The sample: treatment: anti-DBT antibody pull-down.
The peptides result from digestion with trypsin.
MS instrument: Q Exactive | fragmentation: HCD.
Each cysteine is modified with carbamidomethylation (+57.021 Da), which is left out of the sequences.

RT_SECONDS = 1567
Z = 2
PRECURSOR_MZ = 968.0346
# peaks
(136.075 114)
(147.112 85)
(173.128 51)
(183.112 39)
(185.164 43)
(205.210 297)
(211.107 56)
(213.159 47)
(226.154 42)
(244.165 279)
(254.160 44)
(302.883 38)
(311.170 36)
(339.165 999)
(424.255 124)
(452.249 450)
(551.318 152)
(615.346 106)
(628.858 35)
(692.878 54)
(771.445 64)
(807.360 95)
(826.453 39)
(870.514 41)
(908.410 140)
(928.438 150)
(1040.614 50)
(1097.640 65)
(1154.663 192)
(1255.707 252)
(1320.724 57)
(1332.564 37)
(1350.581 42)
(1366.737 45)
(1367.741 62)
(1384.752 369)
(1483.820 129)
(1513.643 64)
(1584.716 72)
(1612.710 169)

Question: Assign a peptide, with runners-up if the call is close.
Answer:
1. [-17.0265]-QVQLVETGGGLVRPGNSLK (99%)

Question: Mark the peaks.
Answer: 147.112 y1, 183.112 a2, 185.164 int. LV-28, 211.107 b2, 213.159 int. LV, 254.160 int. RP, 311.170 a3, 339.165 b3, 424.255 a4, 452.249 b4, 551.318 b5, 615.346 y6, 692.878 y14^2+, 771.445 y7, 870.514 y8, 1040.614 y10, 1097.640 y11, 1154.663 y12, 1255.707 y13, 1320.724 b13, 1366.737 y14-18, 1367.741 y14-18 iso1, 1384.752 y14, 1483.820 y15

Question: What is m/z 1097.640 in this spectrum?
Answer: At m/z 1097.640 the ion is y11, which denotes the last 11 residues (GGLVRPGNSLK), charge 1+.

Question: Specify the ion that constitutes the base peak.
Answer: The peak at m/z 339.165 belongs to b3, i.e. the first 3 residues (QVQ), charge 1+.

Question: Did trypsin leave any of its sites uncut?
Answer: None.

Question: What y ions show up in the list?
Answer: y1, y6, y7, y8, y10, y11, y12, y13, y14 and y15.